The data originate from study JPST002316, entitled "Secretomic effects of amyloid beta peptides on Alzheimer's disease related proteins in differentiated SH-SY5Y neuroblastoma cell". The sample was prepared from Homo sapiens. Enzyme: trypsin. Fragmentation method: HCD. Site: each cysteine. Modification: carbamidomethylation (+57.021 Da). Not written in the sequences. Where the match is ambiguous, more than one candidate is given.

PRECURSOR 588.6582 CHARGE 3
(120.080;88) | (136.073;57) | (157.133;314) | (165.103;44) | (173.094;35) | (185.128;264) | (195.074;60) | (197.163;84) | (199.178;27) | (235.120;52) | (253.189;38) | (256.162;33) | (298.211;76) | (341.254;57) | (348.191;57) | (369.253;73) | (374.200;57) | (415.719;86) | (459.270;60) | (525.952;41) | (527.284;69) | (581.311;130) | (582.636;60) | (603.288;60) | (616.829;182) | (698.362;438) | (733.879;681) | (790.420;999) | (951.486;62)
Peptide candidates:
1. ALLAYAFALAGNQERR (0.90)
Mods: none
Elemental formula: C79H126N24O22
Calculated monoisotopic mass: 1762.9479 Da
Precursor error: +2.8 ppm
Matched intensity: 83%
Bond coverage: 6 of 15
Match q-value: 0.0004
Stretches of unproven order: A1-L2, F7-L9, A10-R16
Interpreted peaks: y7 2+ at 415.72, y10 2+ at 581.31, y11 2+ at 616.83, y12 2+ at 698.36, y13 2+ at 733.88, y14 2+ at 790.42, y14 3+ at 527.28, b2 at 185.13, b3 at 298.21, b4 at 369.25, a2 at 157.13, a4 at 341.25, int. LAY at 348.19, F immonium at 120.08, Y immonium at 136.07